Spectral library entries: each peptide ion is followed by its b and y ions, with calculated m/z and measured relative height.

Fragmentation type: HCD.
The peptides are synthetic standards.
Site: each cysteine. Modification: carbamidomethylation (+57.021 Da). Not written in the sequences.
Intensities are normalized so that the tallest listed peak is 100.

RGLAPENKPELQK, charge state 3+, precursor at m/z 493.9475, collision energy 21
866.484:6 (b8)
856.489:7 (y7)
742.446:2 (y6)
738.389:33 (b7)
667.365:29 (b12 2+)
662.367:3 (y12 2+)
624.346:66 (b6)
614.351:100 (y5)
603.336:17 (b11 2+)
546.793:13 (b10 2+)
541.796:9 (y9 2+)
482.272:7 (b9 2+)
433.746:12 (b8 2+)
428.748:82 (y7 2+)
398.251:59 (b4)
388.255:8 (y3)
371.727:3 (y6 2+)
327.214:3 (b3)
307.679:17 (y5 2+)
275.171:3 (y2)
248.156:5 (b5 2+)
147.113:19 (y1)

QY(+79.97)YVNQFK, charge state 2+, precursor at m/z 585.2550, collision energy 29
1041.444:16 (y7)
1023.397:3 (b7)
876.329:3 (b6)
798.414:56 (y6)
748.270:6 (b5)
635.351:44 (y5)
634.227:4 (b4)
536.283:100 (y4)
535.159:7 (b3)
422.240:17 (y3)
372.096:11 (b2)
294.181:45 (y2)
147.113:25 (y1)

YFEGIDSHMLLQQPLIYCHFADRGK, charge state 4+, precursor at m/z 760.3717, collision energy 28
1476.742:18 (y12)
1306.614:6 (b11)
1266.605:7 (y10)
1193.530:10 (b10)
1173.556:4 (b19 2+)
1153.521:31 (y9)
1045.537:24 (y17 2+)
990.457:18 (y8)
980.017:16 (y16 2+)
959.139:30 (y24 3+)
943.479:6 (b16 2+)
923.475:16 (y15 2+)
910.116:85 (y23 3+)
867.102:34 (y22 3+)
866.933:16 (y14 2+)
848.095:7 (y21 3+)
830.427:21 (y7)
810.400:13 (y20 3+)
802.904:12 (y13 2+)
781.869:6 (b13 2+)
772.058:7 (y19 3+)
738.874:100 (y12 2+)
717.840:6 (b12 2+)
693.368:15 (y6)
690.348:12 (y11 2+)
633.806:13 (y10 2+)
577.264:16 (y9 2+)
546.299:13 (y5)
495.732:7 (y8 2+)
475.262:6 (y4)
440.182:9 (b3)
415.717:7 (y7 2+)
360.235:15 (y3)
311.139:67 (b2)
159.092:6 (y4 3+)
147.113:7 (y1)

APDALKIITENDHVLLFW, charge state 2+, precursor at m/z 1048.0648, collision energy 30
1517.796:8 (b14)
1499.789:6 (y12)
1418.727:4 (b13)
1386.705:10 (y11)
1281.668:17 (b12)
1273.621:8 (y10)
1052.599:4 (b10)
946.020:14 (b17 2+)
872.486:54 (b16 2+)
822.508:27 (b8)
815.944:98 (b15 2+)
814.461:5 (y6)
759.402:93 (b14 2+)
750.398:6 (y12 2+)
709.867:100 (b13 2+)
709.424:33 (b7)
641.338:4 (b12 2+)
596.340:21 (b6)
578.334:7 (y4)
468.245:43 (b5)
355.161:42 (b4)
352.166:23 (y2)
284.124:33 (b3)
205.097:11 (y1)

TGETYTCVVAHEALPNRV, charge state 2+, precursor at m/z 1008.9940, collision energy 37
1465.758:43 (y13)
1364.710:42 (y12)
1204.680:28 (y11)
1105.611:72 (y10)
1006.543:100 (y9)
935.506:57 (y8)
798.447:39 (y7)
669.404:45 (y6)
598.367:11 (y5)
553.309:21 (y10 2+)
485.283:75 (y4)
389.167:23 (b4)
288.119:47 (b3)
159.076:27 (b2)

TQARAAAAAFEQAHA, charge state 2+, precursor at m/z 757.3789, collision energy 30
1287.644:65 (b13)
1216.607:22 (b12)
1088.548:24 (b11)
986.469:3 (y10)
959.506:14 (b10)
915.432:2 (y9)
844.395:5 (y8)
812.437:19 (b9)
773.358:5 (y7)
741.400:12 (b8)
712.855:46 (b14 2+)
702.321:7 (y6)
670.363:7 (b7)
644.326:12 (b13 2+)
608.807:9 (b12 2+)
599.326:2 (b6)
555.252:7 (y5)
544.778:12 (b11 2+)
528.289:5 (b5)
480.257:5 (b10 2+)
426.210:9 (y4)
406.722:4 (b9 2+)
371.204:1 (b8 2+)
301.151:2 (b3)
298.151:24 (y3)
227.114:100 (y2)

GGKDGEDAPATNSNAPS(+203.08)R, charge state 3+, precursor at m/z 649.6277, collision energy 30
1385.593:10 (b15)
1314.556:6 (b14)
1120.523:4 (y9)
1113.481:5 (b12)
1049.486:8 (y8)
999.438:11 (b11)
948.438:16 (y7)
898.390:21 (b10)
834.395:22 (y6)
827.353:5 (b9)
747.363:25 (y5)
730.300:100 (b8)
702.323:5 (y12 2+)
693.300:7 (b15 2+)
659.263:61 (b7)
633.320:22 (y4)
609.292:5 (y10 2+)
562.283:39 (y3)
544.236:35 (b6)
500.223:4 (b11 2+)
449.699:1 (b10 2+)
415.194:11 (b5)
414.180:7 (b9 2+)
365.654:1 (b8 2+)
358.172:45 (b4)
243.145:12 (b3)
175.119:7 (y1)